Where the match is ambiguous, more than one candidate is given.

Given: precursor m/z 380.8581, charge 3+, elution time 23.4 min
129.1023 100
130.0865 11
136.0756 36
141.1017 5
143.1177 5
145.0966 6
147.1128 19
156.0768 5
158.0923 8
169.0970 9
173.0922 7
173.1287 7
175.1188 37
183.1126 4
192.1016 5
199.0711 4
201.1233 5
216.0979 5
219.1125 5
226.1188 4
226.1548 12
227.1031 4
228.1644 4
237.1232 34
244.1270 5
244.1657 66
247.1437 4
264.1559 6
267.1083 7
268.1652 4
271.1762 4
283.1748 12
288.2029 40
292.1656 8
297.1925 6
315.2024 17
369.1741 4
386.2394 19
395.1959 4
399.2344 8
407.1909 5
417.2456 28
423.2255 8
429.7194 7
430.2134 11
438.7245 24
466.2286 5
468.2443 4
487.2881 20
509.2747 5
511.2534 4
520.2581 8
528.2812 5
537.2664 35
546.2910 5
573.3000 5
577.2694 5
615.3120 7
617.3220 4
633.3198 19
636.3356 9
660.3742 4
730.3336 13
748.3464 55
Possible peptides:
* TYKN(deam)SEELR, high, 99%
Modifications: deamidation on N4
Formula: C48H77N13O19
Calculated monoisotopic mass: 1139.5459 Da
Precursor error: +5.8 ppm
Intensity explained: 44%
Bonds covered: 8 of 8
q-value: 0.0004
Organism: Homo sapiens
Observed mass: 1139.552 Da
Peak annotations:
y1: 175.1188
y2: 288.2029
y3: 417.2456
y4: 546.2910
y5: 633.3198
y6: 748.3464
y7 2+: 438.7245
y8 2+: 520.2581
y1-NH3: 158.0923
y2-NH3: 271.1762
y3-H2O: 399.2344
y4-H2O: 528.2812
y5-H2O: 615.3120
y6-H2O: 730.3336
y7-H2O 2+: 429.7194
y7-NH3 2+: 430.2134
y8-H2O 2+: 511.2534
a2: 237.1232
KN(deam) internal: 244.1270
YK internal: 292.1656
YKN(deam) internal: 407.1909
imm Y: 136.0756

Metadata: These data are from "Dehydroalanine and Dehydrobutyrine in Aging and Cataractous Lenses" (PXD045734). Sampled organism(s): Homo sapiens. The peptides come from proteins digested with trypsin. Which instrument and fragmentation? Q Exactive and HCD.